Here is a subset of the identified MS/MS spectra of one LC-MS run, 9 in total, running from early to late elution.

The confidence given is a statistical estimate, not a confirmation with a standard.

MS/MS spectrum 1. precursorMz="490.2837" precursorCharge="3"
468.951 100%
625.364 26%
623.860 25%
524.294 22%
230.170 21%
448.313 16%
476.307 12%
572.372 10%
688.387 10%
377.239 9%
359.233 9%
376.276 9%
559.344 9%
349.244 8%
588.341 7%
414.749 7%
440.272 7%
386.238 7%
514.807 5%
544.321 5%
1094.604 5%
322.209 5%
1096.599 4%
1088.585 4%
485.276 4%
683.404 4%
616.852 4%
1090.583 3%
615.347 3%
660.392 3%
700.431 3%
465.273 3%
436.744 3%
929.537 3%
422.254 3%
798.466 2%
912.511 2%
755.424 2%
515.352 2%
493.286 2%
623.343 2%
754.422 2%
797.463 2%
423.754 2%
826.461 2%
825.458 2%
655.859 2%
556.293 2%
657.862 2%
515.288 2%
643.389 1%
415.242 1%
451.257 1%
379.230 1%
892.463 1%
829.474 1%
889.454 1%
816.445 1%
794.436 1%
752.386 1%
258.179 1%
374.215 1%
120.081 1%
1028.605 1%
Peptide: [TMT6plex]-FVM[Oxidation]EQGRK[TMT6plex], near certain, 99%
Formula: C59[13C]8H111N15[15N]2O17S
Calculated monoisotopic mass: 1467.8274 Da
Intensity explained: 57%
Species: Mus musculus
Assigned peaks: 468.951 [precursor-CH4SO+++], 230.170 [cleaved tag], 448.313 [a2], 476.307 [b2], 572.372 [y3-NH3], 688.387 [b4-CH4SO], 377.239 [b1], 359.233 [y4++], 376.276 [y1], 559.344 [b3-CH4SO], 349.244 [a1], 414.749 [y5-H2O++], 700.431 [y4-NH3], 929.537 [y6-CH4SO], 515.352 [y2-NH3], 623.343 [b3], 423.754 [y5++], 415.242 [y5-NH3++], 829.474 [y5-NH3], 816.445 [b5-CH4SO], 752.386 [b4], 258.179 [y2-NH3++], 120.081 [F immonium], 1028.605 [y7-CH4SO]

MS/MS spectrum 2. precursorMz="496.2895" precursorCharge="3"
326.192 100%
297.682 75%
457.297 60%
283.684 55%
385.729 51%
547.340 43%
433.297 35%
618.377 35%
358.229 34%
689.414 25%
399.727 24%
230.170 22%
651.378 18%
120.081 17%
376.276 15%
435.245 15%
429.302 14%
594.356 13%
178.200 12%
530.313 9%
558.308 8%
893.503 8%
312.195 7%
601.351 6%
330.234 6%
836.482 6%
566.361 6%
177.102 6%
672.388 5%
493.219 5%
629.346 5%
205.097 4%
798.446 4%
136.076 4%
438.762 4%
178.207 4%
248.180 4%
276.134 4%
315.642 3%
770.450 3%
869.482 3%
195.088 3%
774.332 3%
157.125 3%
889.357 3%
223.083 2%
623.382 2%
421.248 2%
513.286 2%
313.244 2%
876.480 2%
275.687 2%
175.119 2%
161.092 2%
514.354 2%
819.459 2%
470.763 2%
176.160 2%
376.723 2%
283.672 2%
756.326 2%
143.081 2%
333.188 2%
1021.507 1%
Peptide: [TMT6plex]-QVHGFAANGK[TMT6plex], near certain, 99%
Formula: C61[13C]8H109N17[15N]2O17
Calculated monoisotopic mass: 1485.8458 Da
Intensity explained: 76%
Species: Mus musculus
Assigned peaks: 326.192 [b4++], 297.682 [b3++], 457.297 [b2], 547.340 [y3], 433.297 [y2], 618.377 [y4], 358.229 [b1], 689.414 [y5], 399.727 [b5++], 230.170 [cleaved tag], 651.378 [b4], 120.081 [F immonium], 376.276 [y1], 435.245 [b6++], 429.302 [a2], 594.356 [b3], 530.313 [y3-NH3], 893.503 [y7], 601.351 [y4-NH3], 330.234 [a1], 836.482 [y6], 566.361 [a3], 177.102 [GF-CO internal], 672.388 [y5-NH3], 205.097 [GF internal], 798.446 [b5], 276.134 [GFA internal], 770.450 [a5], 869.482 [b6], 195.088 [HG internal], 623.382 [a4], 876.480 [y7-NH3], 819.459 [y6-NH3], 470.763 [b7++], 143.081 [AA internal]

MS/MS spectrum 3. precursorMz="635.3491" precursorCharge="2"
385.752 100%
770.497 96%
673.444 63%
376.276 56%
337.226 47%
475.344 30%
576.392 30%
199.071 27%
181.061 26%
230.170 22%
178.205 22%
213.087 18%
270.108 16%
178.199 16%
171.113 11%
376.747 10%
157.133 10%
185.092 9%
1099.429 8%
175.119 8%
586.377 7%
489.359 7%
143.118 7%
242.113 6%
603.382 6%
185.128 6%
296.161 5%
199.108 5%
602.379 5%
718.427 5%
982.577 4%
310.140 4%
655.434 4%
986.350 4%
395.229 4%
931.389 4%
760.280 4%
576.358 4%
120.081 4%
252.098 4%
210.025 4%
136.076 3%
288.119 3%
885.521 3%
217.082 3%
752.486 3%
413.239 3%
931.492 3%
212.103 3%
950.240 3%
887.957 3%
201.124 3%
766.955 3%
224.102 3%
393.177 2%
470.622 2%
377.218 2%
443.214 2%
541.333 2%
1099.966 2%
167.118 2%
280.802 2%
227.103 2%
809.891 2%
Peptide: [Acetyl]-SSAPDPPTVK[TMT6plex], near certain, 99%
Formula: C53[13C]4H93N12[15N]O19
Calculated monoisotopic mass: 1268.6815 Da
Intensity explained: 67%
Species: Mus musculus
Assigned peaks: 385.752 [y5++], 770.497 [y5], 673.444 [y4], 376.276 [y1], 475.344 [y2], 576.392 [y3], 199.071 [b2-H2O], 230.170 [cleaved tag], 213.087 [PD internal], 270.108 [b3-H2O], 171.113 [PT-CO internal], 376.747 [y5-H2O++], 185.092 [PD-CO internal], 296.161 [PPT internal], 199.108 [PT internal], 982.577 [y7], 310.140 [PDP internal], 655.434 [y4-H2O], 395.229 [PPTV internal], 288.119 [b3], 885.521 [y6], 217.082 [b2], 752.486 [y5-H2O], 201.124 [TV internal]

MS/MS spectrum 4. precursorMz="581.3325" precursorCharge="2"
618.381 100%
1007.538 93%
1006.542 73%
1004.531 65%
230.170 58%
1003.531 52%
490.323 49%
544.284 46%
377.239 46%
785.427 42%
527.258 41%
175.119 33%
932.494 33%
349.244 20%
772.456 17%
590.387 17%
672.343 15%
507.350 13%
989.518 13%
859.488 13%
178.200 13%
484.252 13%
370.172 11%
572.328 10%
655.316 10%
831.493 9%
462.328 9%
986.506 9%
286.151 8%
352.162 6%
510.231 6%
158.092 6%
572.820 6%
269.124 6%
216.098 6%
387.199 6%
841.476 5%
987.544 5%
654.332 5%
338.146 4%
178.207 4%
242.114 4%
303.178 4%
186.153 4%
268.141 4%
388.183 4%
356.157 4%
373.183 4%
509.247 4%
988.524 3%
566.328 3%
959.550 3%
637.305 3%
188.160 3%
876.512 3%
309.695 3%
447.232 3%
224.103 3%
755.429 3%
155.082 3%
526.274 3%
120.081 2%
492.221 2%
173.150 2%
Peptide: [TMT6plex]-FLQPGSQR, near certain, 99%
Formula: C49[13C]4H85N14[15N]O14
Calculated monoisotopic mass: 1160.6505 Da
Intensity explained: 58%
Assigned peaks: 618.381 [b3], 230.170 [cleaved tag], 490.323 [b2], 544.284 [y5], 377.239 [b1], 785.427 [y7], 527.258 [y5-NH3], 175.119 [y1], 349.244 [a1], 772.456 [b5], 590.387 [a3], 672.343 [y6], 859.488 [b6], 370.172 [QPGS internal], 572.328 [precursor-H2O++], 655.316 [y6-NH3], 831.493 [a6], 462.328 [a2], 286.151 [y2-NH3], 158.092 [y1-NH3], 572.820 [precursor-NH3++], 216.098 [SQ internal], 841.476 [b6-H2O], 987.544 [b7], 654.332 [y6-H2O], 242.114 [PGS internal], 303.178 [y2], 373.183 [y3-NH3], 959.550 [a7], 447.232 [y4], 224.103 [PGS-H2O internal], 755.429 [b5-NH3], 155.082 [PG internal], 526.274 [y5-H2O], 120.081 [F immonium]

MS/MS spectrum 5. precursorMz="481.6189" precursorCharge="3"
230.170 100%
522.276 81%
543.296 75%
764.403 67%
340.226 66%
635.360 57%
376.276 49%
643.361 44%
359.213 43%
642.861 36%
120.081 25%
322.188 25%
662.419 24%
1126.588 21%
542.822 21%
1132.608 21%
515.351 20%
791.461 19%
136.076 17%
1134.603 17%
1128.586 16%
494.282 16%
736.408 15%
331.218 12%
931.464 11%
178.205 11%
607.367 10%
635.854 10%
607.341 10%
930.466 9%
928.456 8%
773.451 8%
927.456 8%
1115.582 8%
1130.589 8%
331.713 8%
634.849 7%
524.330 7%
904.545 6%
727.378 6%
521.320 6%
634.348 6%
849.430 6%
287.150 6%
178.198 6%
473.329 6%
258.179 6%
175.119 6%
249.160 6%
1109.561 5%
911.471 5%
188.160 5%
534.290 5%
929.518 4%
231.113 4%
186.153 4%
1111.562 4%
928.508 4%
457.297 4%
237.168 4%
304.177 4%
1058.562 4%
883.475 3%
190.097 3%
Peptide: [TMT6plex]-EYLEFRK[TMT6plex], near certain, 99%
Formula: C62[13C]8H109N13[15N]2O17
Calculated monoisotopic mass: 1441.8335 Da
Intensity explained: 60%
Species: Mus musculus
Assigned peaks: 230.170 [cleaved tag], 522.276 [b2], 764.403 [b4], 340.226 [y3++], 635.360 [b3], 376.276 [y1], 359.213 [b1], 120.081 [F immonium], 662.419 [y3-NH3], 542.822 [y6++], 515.351 [y2-NH3], 791.461 [y4-NH3], 136.076 [Y immonium], 494.282 [a2], 736.408 [a4], 331.218 [a1], 607.367 [a3], 331.713 [y3-NH3++], 904.545 [y5-NH3], 258.179 [y2-NH3++], 911.471 [b5], 534.290 [b6++], 304.177 [FR internal], 883.475 [a5]

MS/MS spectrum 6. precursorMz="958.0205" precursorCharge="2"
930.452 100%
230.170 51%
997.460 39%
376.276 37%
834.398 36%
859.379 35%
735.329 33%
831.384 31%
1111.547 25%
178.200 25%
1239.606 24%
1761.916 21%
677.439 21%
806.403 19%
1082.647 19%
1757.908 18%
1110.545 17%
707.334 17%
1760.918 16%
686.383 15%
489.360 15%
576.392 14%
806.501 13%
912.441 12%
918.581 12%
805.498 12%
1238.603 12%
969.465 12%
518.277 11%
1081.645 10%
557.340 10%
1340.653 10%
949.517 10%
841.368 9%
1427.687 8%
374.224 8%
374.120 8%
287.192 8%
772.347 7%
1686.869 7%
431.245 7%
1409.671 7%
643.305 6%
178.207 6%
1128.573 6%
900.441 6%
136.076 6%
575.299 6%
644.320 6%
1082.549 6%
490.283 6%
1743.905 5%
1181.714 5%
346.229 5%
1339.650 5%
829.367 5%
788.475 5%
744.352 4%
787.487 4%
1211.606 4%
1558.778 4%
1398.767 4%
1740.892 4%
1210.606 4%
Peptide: [TMT6plex]-GSGSGC[Carbamidomethyl]VYLQTSLK[TMT6plex], near certain, 99%
Formula: C77[13C]8H141N19[15N]2O26S
Calculated monoisotopic mass: 1914.0286 Da
Intensity explained: 48%
Species: Mus musculus
Assigned peaks: 230.170 [cleaved tag], 997.460 [b8], 376.276 [y1], 834.398 [b7], 735.329 [b6], 677.439 [y4], 806.403 [a7], 1110.545 [b9], 707.334 [a6], 489.360 [y2], 576.392 [y3], 918.581 [y6], 805.498 [y5], 1238.603 [b10], 969.465 [a8], 518.277 [b4], 1081.645 [y7], 949.517 [precursor-NH3++], 374.224 [b2], 287.192 [b1], 431.245 [b3], 136.076 [Y immonium], 575.299 [b5], 1082.549 [a9], 490.283 [a4], 346.229 [a2], 1339.650 [b11], 788.475 [y5-NH3], 787.487 [y5-H2O], 1211.606 [a10 M+1], 1210.606 [a10]

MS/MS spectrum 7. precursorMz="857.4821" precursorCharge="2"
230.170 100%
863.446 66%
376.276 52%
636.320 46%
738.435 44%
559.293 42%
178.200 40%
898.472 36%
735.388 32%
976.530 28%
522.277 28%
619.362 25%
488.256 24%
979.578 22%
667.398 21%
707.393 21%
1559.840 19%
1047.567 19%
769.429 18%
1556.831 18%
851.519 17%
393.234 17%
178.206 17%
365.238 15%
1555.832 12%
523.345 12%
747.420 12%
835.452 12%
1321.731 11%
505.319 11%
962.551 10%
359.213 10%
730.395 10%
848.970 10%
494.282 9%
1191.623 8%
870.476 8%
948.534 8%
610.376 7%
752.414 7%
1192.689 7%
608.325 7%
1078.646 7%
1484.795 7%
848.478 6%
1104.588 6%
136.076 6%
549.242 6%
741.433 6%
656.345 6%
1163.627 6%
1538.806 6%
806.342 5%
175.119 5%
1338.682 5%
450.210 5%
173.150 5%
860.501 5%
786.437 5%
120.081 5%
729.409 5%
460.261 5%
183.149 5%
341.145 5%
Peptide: [TMT6plex]-YENVQIAGSFK[TMT6plex], near certain, 99%
Formula: C73[13C]8H126N16[15N]2O22
Calculated monoisotopic mass: 1712.9503 Da
Intensity explained: 63%
Species: Mus musculus
Assigned peaks: 230.170 [cleaved tag], 863.446 [b5], 376.276 [y1], 636.320 [b3], 738.435 [y5], 735.388 [b4], 976.530 [b6], 522.277 [b2], 979.578 [y7], 667.398 [y4], 707.393 [a4], 1047.567 [b7], 851.519 [y6], 393.234 [b1], 365.238 [a1], 523.345 [y2], 835.452 [a5], 1321.731 [y10], 962.551 [y7-NH3], 848.970 [precursor-NH3++], 494.282 [a2], 1191.623 [b9], 948.534 [a6], 610.376 [y3], 1192.689 [y9], 608.325 [a3], 1078.646 [y8], 848.478 [precursor-H2O++], 1104.588 [b8], 136.076 [Y immonium], 1163.627 [a9], 1338.682 [b10], 120.081 [F immonium]

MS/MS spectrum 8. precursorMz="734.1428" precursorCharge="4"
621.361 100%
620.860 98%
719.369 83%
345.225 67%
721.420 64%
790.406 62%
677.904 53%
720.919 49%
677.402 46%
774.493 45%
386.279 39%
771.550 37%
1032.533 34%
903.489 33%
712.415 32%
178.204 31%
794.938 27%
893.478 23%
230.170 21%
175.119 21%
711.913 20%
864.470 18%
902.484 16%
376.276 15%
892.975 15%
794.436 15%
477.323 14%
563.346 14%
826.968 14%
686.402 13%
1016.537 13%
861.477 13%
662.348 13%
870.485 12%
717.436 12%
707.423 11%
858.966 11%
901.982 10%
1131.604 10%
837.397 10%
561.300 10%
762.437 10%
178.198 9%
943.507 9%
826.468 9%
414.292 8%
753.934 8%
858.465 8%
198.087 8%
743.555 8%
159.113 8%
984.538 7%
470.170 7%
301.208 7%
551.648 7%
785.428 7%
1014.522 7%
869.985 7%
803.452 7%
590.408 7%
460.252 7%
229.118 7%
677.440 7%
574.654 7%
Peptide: [TMT6plex]-ALK[TMT6plex]PPC[Carbamidomethyl]DLSM[Oxidation]QSVEIAGTTDGIR, near certain, 99%
Formula: C119[13C]8H215N31[15N]2O41S2
Calculated monoisotopic mass: 2932.5404 Da
Intensity explained: 77%
Species: Mus musculus
Assigned peaks: 621.361 [b7++ M+1], 620.860 [b7++], 719.369 [y7], 345.225 [y3], 721.420 [b9++ M+1], 790.406 [y8], 677.904 [b8++ M+1], 720.919 [b9++], 677.402 [b8++], 386.279 [b3++], 771.550 [b3], 1032.533 [y10], 903.489 [y9], 712.415 [b9-H2O++ M+1], 794.938 [b10++ M+1], 893.478 [b12-H2O++ M+1], 230.170 [cleaved tag], 175.119 [y1], 711.913 [b9-H2O++], 902.484 [b12++ M+1], 892.975 [b12-H2O++], 794.436 [b10++], 563.346 [b6++], 662.348 [y6], 858.966 [b11++ M+1], 901.982 [b12++], 1131.604 [y11], 561.300 [y5], 414.292 [b2], 858.465 [b11++], 743.555 [a3], 470.170 [PPC[Carbamidomethyl]D internal], 301.208 [b1], 785.428 [b10-H2O++], 1014.522 [y10-H2O], 460.252 [y4], 229.118 [DL internal]

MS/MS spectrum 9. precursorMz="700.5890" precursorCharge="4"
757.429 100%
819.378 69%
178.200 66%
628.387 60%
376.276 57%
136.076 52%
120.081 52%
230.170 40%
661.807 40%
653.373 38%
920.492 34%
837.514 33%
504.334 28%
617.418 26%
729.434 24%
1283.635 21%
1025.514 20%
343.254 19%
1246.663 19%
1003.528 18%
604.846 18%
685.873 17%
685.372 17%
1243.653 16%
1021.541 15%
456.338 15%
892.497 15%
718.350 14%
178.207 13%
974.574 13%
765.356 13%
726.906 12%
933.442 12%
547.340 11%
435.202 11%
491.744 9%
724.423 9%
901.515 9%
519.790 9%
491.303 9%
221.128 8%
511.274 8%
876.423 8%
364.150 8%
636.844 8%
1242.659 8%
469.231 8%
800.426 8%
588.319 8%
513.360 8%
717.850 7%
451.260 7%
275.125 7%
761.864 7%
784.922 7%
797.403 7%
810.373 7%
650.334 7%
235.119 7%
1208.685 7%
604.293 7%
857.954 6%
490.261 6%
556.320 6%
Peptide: [TMT6plex]-DALRDEYDDLSDLNAVQM[Oxidation]ESVR, very likely, 90%
Formula: C113[13C]4H188N31[15N]O45S
Calculated monoisotopic mass: 2798.3232 Da
Intensity explained: 21%
Species: Mus musculus
Assigned peaks: 819.378 [b12++], 136.076 [Y immonium], 230.170 [cleaved tag], 661.807 [b9++], 718.350 [b10++], 765.356 [y6], 800.426 [y7-CH4SO], 761.864 [b11++], 810.373 [b12-H2O++], 604.293 [b8++], 490.261 [y4]
Likely interfering peptide: [TMT6plex]-LLGDEYTFDFPPHHHM[Oxidation]IQK[TMT6plex] (4+, m/z 700.61): 376.276 [y1], 456.338 [b2], 504.334 [y2], 513.360 [b3], 617.418 [y3], 628.387 [b4], 757.429 [b5], 901.515 [y5], 920.492 [b6], 1021.541 [b7], 1283.635 [b9]

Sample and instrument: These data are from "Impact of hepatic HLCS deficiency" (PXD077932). The sample was sourced from Mus musculus. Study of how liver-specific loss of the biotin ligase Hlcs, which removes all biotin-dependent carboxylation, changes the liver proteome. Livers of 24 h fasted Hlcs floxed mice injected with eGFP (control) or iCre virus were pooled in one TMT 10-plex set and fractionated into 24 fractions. Sample details: run type: fraction series; material: liver; genotype: Hlcs floxed; time: 24 h fasted; tmt mix: eGFP-injected control and iCre-injected Hlcs liver knockout; fraction: 7. Cleavage enzyme: trypsin. Recorded with HCD fragmentation (instrument: Orbitrap Fusion Lumos).